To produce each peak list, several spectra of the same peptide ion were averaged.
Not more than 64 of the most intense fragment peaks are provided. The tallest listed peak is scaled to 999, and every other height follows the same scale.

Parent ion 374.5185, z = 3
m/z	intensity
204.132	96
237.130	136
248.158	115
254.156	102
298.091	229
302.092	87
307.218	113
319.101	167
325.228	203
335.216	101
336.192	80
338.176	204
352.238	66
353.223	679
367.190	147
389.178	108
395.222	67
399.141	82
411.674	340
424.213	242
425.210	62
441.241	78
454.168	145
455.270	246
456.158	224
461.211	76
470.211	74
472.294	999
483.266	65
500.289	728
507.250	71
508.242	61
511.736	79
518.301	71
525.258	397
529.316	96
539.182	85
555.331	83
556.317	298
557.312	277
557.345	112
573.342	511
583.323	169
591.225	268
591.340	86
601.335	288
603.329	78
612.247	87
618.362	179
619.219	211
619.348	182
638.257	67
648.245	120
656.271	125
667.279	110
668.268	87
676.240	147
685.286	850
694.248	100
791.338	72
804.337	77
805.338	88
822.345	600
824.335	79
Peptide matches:
* VTVHC(+57.02)TGYGK (confident, 99%)
Modifications: carbamidomethylation on C5
Calculated monoisotopic mass: 1120.5335 Da
Ions assigned: y2 204.132, y3 367.190, y4 424.213, y5 525.258, y6 685.286, y7 822.345, y7²⁺ 411.674, y8²⁺ 461.211, y9²⁺ 511.736, y5-H2O 507.250, y5-NH3 508.242, y6-H2O 667.279, y6-NH3 668.268, y7-H2O 804.337, internal C(+57.02)TG 319.101, internal TVH 338.176, internal HC(+57.02)T 399.141, internal HC(+57.02)TG 456.158, y4 isotope 425.210

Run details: The sample derives from Zea mays. The technique used to fragment the peptides was CID.